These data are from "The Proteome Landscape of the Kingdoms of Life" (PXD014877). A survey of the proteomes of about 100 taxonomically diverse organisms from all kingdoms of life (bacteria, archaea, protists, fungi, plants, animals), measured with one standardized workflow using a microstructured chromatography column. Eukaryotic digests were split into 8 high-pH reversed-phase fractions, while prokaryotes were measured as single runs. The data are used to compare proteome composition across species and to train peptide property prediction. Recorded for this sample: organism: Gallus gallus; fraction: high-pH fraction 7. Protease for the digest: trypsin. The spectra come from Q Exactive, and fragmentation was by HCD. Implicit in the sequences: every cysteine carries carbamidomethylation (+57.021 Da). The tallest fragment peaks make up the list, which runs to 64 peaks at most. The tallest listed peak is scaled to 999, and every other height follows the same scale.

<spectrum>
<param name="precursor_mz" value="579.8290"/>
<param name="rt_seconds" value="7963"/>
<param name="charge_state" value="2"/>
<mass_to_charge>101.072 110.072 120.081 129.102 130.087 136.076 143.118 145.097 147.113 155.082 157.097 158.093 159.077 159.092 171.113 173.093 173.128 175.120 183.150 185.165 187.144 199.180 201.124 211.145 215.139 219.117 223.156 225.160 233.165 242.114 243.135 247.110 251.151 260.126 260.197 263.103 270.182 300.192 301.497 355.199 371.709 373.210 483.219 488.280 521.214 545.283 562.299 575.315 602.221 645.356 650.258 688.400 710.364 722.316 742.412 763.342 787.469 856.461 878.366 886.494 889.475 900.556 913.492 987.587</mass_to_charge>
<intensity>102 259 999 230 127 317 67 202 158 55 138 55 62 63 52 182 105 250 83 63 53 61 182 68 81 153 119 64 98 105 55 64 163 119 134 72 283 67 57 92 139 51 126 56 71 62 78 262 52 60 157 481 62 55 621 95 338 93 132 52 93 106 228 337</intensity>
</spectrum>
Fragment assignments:
147.113 → y1
260.197 → y2
645.356 → y7
742.412 → y8
371.709 → y8²⁺
889.475 → y9
157.097 → b2
270.182 → b3
130.087 → y1-NH3
129.102 → a2
483.219 → PGGGVD internal
120.081 → imm F
Potential peptides:
* GVLFPGGGVDLK (prob. 0.99)
Modified residues: none | Molecular formula: C54H87N13O15 | Theoretical neutral mass: 1157.6445 Da | Error: -0.9 ppm | Intensity explained: 33% | Bond coverage: 6 of 11 | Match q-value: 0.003 | From protein: folate gamma-glutamyl hydrolase (GGH, A0A8V0X868) | Protein positions: 213-224 | Observed mass: 1157.643 Da | Cleavage: one end was not made by the enzyme